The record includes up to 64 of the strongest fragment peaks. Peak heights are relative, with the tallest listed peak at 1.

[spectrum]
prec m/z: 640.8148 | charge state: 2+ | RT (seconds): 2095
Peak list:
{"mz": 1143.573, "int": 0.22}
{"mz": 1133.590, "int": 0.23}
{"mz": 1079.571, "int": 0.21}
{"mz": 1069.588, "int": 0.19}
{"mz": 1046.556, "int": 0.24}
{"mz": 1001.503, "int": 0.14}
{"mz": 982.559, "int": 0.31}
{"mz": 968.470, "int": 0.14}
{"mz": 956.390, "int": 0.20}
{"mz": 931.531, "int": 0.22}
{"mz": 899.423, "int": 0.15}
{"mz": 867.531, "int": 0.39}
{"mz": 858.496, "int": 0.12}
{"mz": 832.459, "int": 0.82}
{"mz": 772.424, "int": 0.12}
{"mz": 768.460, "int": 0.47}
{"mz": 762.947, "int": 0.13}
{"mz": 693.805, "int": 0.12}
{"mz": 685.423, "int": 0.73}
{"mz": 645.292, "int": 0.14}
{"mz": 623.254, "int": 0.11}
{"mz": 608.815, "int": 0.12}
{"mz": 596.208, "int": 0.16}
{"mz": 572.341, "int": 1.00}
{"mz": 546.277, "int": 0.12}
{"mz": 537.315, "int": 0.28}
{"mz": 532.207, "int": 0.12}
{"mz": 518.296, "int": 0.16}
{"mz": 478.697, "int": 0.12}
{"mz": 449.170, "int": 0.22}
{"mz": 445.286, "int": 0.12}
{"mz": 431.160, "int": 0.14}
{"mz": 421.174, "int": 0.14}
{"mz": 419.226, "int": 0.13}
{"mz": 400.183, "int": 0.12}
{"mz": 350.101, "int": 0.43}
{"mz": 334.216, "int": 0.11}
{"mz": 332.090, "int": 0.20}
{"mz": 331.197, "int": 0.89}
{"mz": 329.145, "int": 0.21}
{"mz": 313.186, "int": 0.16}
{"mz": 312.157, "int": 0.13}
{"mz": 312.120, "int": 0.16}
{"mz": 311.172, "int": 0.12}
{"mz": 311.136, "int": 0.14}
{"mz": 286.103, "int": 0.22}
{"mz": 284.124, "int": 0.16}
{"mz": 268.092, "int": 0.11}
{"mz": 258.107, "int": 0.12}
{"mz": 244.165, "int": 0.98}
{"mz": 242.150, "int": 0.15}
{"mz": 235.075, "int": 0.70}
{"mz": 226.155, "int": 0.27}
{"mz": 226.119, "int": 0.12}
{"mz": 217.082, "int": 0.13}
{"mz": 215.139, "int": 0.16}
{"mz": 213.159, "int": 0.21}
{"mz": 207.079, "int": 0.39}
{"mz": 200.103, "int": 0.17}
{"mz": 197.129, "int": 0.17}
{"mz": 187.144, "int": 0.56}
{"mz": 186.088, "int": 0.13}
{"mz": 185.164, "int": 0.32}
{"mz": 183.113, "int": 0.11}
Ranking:
1. M[Oxidation]SDVM[Oxidation]IGALSPK: high, 99%
Mods: oxidation on M1 and oxidation on M5 | Chemical formula: C53H93N13O19S2 | Monoisotopic mass: 1279.6152 Da | Share of listed intensity explained: 62% | Bond coverage: 8 of 11 | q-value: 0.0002 | Protein: alanine dehydrogenase (CT0650, Q8KEN6) | Location: 234-245 | Precursor neutral mass: 1279.615 Da
Labelled peaks:
244.165 y2+
331.197 y3+
572.341 y6+
685.423 y7+
832.459 y8+
931.531 y9+
1046.556 y10+
1133.590 y11+
235.075 b2+
350.101 b3+
449.170 b4+
596.208 b5+
226.155 y2-H2O+
313.186 y3-H2O+
768.460 y8-CH4SO+
867.531 y9-CH4SO+
982.559 y10-CH4SO+
1069.588 y11-CH4SO+
286.103 b3-CH4SO+
332.090 b3-H2O+
431.160 b4-H2O+
532.207 b5-CH4SO+
645.292 b6-CH4SO+
207.079 a2+
421.174 a4+
608.815 precursor-CH4SO++
242.150 IGA internal

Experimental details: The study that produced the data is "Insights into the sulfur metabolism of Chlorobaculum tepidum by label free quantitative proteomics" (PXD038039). Sample from Chlorobaculum tepidum TLS. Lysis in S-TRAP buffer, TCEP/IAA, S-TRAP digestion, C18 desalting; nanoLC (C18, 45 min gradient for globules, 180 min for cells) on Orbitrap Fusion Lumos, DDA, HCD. The sample: material: extracellular sulfur globules; time: 20 hours post incubation. Proteins were subjected to digestion with trypsin. Fragmentation method: HCD.